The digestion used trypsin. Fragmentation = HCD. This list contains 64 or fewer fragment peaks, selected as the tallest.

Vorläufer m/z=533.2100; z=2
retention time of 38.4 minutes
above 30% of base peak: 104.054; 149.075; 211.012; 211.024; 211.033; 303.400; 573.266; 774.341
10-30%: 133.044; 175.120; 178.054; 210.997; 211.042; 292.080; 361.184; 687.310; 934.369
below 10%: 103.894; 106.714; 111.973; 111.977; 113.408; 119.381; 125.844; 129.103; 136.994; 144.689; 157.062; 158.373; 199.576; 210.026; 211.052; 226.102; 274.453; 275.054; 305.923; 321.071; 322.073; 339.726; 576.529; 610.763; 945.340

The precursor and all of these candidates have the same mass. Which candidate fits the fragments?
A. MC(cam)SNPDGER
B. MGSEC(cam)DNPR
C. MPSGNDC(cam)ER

A; MC(cam)SNPDGER. Ion matches (b and y): 7 for A, 2 for B and 2 for C.

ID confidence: 0.99
Fragment assignments: {"175.12": "y1", "361.18": "y3", "573.27": "y5", "687.31": "y6", "774.34": "y7", "934.37": "y8", "292.08": "b2", "104.05": "Imm-M", "133.04": "Imm-C(cam)"}